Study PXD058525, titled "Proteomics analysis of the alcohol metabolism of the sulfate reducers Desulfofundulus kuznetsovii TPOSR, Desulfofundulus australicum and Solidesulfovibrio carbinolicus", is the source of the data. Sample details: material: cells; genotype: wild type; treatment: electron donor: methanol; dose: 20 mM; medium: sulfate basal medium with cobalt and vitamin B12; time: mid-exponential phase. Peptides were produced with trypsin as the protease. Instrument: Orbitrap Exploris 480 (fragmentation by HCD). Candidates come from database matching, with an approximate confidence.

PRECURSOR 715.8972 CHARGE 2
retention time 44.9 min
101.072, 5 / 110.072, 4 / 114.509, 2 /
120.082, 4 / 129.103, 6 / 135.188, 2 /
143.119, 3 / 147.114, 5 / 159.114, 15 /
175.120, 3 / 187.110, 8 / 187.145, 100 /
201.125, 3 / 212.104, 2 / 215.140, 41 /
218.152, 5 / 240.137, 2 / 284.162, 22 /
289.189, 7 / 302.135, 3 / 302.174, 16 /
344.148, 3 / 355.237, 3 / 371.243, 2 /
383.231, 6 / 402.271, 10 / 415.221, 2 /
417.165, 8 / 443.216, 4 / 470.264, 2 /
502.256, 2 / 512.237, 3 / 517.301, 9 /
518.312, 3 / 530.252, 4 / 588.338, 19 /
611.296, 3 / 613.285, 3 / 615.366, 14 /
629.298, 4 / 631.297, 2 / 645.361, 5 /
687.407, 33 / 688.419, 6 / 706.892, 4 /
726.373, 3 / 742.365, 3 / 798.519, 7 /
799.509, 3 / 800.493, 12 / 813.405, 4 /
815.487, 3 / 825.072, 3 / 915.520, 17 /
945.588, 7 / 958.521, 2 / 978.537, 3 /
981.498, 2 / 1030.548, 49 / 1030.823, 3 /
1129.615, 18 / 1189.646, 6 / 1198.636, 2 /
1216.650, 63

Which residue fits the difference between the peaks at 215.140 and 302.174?
Observed difference: 87.034. Matching residue: serine (S). Residue mass: 87.032.

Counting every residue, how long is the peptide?
Residues: 14.

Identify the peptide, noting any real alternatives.
1. TLSVDDIVADLAAK - very strong, 99%

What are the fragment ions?
y1-H2O 129.10
y1 147.11
internal SV-CO 159.11
internal SV 187.11
a2 187.15
y2-NH3 201.13
b2 215.14
y2 218.15
b3-H2O 284.16
y3 289.19
internal SVD 302.14
b3 302.17
internal DDI 344.15
b4-H2O 383.23
y4 402.27
internal LSVD 415.22
internal SVDD 417.17
internal VDDI 443.22
y5 517.30
y6 588.34
b6-H2O 613.29
b6 631.30
y7 687.41
p-H2O++ 706.89
b7-H2O 726.37
y8 800.49
y9 915.52
y10 1030.55
y11 1129.62
y12-H2O 1198.64
y12 1216.65